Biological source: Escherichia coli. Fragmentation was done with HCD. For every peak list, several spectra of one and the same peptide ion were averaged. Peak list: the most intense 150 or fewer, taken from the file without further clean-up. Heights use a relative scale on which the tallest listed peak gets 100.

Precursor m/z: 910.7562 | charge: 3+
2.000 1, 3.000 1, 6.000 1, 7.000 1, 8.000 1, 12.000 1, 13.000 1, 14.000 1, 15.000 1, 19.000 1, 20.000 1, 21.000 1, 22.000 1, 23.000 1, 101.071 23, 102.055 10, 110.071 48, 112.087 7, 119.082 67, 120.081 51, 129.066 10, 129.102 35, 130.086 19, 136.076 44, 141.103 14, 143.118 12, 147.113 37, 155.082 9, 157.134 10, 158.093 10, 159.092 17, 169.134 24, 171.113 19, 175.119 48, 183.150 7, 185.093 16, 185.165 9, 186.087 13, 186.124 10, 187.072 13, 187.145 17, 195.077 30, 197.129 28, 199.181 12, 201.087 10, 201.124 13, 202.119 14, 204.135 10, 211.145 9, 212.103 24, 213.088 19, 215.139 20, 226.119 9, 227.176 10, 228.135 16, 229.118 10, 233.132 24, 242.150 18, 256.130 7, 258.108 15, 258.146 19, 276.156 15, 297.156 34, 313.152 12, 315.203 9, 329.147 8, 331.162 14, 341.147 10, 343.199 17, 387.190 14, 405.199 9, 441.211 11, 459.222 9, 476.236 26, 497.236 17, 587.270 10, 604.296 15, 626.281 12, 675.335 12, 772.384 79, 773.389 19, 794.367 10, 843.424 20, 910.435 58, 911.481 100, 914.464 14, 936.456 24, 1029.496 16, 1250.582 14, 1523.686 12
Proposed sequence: TQTGALIM[Oxidation]IFDSADGAADAAPAQAEEK plus a sodium ion in place of a proton (+21.982 Da), site not determined [0.99]
Source protein: Dihydrolipoyllysine-residue acetyltransferase component of pyruvate dehydrogenase complex (aceF, P06959)
Residues: 65-91
Interpreted peaks: imm(Q) (101.071); imm(E) (102.055); imm(F) (120.081); y1-H2O (129.102); y1-NH3 (130.086); y1 (147.113); a2 (202.119); b2-H2O (212.103); b2-NH3 (213.088); internal-GAL (242.150); y2-H2O (258.146); y2 (276.156); internal-PAQ (297.156); b3-H2O (313.152); internal-QAE (329.147); b3 (331.162); internal-TGAL (343.199); y3-H2O (387.190); y3 (405.199); b5-H2O (441.211); b5 (459.222); y4 (476.236); internal-PAQAE (497.236); y5-NH3 (587.270); y5 (604.296); internal-PAQAEE (626.281); y6 (675.335); y7 (772.384); y7+i (773.389); y8 (843.424); y9 (914.464); y13 (1250.582)